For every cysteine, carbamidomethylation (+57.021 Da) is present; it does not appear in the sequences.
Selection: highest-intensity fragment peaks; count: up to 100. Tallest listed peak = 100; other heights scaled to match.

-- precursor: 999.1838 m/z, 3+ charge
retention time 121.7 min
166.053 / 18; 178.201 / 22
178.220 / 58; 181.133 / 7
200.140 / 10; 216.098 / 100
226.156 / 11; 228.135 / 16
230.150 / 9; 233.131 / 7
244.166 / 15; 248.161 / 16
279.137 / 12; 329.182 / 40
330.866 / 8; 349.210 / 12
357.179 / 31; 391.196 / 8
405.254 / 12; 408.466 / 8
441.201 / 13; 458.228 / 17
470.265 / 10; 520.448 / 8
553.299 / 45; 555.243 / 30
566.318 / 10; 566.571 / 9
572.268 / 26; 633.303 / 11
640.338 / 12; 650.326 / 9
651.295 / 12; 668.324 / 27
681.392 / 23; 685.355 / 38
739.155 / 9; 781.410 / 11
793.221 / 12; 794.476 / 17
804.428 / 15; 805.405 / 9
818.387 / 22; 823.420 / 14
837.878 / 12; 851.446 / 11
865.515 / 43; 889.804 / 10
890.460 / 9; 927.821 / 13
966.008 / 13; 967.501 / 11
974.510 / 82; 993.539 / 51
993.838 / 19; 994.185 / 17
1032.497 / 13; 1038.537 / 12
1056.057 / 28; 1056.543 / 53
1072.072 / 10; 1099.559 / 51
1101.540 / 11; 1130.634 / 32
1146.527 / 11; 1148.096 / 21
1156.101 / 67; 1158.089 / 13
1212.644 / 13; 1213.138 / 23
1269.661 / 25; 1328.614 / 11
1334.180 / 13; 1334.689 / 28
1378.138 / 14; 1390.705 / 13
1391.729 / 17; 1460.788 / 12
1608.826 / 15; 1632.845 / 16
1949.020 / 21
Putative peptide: unidentified
Observed mass: 2994.530 Da

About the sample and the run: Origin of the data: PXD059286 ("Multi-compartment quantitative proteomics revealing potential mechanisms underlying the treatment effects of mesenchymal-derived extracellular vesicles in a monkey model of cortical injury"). Sample organism: Macaca mulatta. The protein sample was treated with trypsin for digestion. Instrument used: Orbitrap Fusion Lumos. Fragmentation used: HCD.